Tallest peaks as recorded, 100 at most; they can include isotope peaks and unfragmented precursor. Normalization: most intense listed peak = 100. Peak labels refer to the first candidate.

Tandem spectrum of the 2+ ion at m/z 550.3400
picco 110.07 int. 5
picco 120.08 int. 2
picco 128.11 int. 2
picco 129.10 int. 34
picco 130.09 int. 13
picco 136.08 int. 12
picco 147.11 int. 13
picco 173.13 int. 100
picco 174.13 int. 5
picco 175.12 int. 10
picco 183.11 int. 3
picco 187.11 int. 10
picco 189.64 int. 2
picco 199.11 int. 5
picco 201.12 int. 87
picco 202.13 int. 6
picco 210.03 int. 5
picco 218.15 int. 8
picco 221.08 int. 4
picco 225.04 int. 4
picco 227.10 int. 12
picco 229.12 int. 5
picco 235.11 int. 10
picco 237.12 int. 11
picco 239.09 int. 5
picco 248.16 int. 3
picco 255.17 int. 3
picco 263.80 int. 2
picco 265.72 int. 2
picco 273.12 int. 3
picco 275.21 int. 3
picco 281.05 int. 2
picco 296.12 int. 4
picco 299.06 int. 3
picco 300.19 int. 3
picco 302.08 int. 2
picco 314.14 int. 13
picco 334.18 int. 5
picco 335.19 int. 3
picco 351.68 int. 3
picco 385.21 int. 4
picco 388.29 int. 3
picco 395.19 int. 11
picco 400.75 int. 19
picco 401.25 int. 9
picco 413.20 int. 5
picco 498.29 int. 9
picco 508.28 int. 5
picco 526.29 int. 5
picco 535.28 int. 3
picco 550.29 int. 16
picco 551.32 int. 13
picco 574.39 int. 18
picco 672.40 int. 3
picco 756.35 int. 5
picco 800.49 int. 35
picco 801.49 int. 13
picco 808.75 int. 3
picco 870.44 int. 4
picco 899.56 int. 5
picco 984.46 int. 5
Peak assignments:
147.11  y1 +K
275.21  y2 +K
388.29  y3 +L
574.39  y5 +SV
800.49  y7 +PE
400.75  y7^2+
899.56  y8 +V
201.12  b2 +TV
300.19  b3 +V
526.29  b5 +PE
129.10  y1-18
130.09  y1-17
183.11  b2-18
508.28  b5-18
173.13  a2
498.29  a5
187.11  int SV
199.11  int PE-28
227.10  int PE
296.12  int PES-18
314.14  int PES
413.20  int VPES
174.13  a2 isotope
202.13  b2 isotope
401.25  y7^2+ isotope
801.49  y7 isotope
Possible peptides:
1) TVVPESVLKK: 99%
Modifications: none | Theoretical neutral mass: 1098.6649 Da | Cleavages seen: 6 of 9 | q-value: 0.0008 | Protein: Large ribosomal subunit protein uL30w (RPL7D, Q9LHP1) | Organism: Arabidopsis thaliana | Order not shown by the fragments: T1-V2, P4-E5, S6-V7

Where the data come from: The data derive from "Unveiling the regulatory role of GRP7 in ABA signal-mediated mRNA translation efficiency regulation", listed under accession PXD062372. The sample analysed here came from Arabidopsis thaliana. Experimental condition: material: seedlings, 3 days old; strain: Col-0; genotype: pACTIN2::FLAG-eL18y transgenic; extract: anti-FLAG immunoprecipitate; method: in-gel digest, nanoLC-MS/MS Q Exactive. The enzyme used for digestion was trypsin. Precursors were fragmented using HCD.